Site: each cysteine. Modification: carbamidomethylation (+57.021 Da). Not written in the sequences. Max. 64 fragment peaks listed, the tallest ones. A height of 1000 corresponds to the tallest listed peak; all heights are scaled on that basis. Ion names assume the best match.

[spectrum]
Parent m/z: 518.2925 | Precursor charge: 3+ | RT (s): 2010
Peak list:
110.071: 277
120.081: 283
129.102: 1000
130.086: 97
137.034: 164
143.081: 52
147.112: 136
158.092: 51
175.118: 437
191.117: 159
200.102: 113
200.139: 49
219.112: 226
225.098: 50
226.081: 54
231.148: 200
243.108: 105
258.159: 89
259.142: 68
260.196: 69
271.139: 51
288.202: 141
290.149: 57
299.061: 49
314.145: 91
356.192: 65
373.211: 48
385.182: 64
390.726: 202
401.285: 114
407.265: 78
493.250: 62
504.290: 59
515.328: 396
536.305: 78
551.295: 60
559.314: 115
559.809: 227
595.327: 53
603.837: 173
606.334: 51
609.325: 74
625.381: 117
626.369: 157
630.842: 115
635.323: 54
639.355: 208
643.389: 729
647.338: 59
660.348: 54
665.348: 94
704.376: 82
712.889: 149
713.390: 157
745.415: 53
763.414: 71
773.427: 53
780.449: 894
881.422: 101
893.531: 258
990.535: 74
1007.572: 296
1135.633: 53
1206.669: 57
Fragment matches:
175.12	y1 +R
288.20	y2 +I
401.29	y3 +L
515.33	y4 +N
643.39	y5 +Q
780.45	y6 +H
390.73	y6^2+
893.53	y7 +L
1007.57	y8 +N
504.29	y8^2+
1135.63	y9 +Q
1206.67	y10 +A
603.84	y10^2+
639.36	y11^2+ +A
712.89	y12^2+ +F
660.35	b6
773.43	b7 +L
158.09	y1-17
763.41	y6-17
559.81	y9-17^2+
595.33	y10-17^2+
630.84	y11-17^2+
704.38	y12-17^2+
258.16	b2-18
259.14	b2-17
143.08	int AA
191.12	int FA-28
200.10	int AQ
219.11	int FA
243.11	int QN
271.14	int AAQ
290.15	int FAA
314.15	int AQN
356.19	int QNL
385.18	int AAQN
493.25	int QNLH
110.07	imm(H)
120.08	imm(F)
713.39	y12^2+ M+1
Possible identities: {"KFAAQNLHQNLIR": 0.99}
Modified residues: none
Formula: C69H113N23O18
Monoisotopic mass: 1551.8634 Da
Intensity explained: 69%
Source protein: Integrin-linked kinase-associated serine/threonine phosphatase 2C (ILKAP, Q9H0C8)
Species: Homo sapiens

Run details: The sample analysed here came from Homo sapiens. Note that fragmentation was by HCD.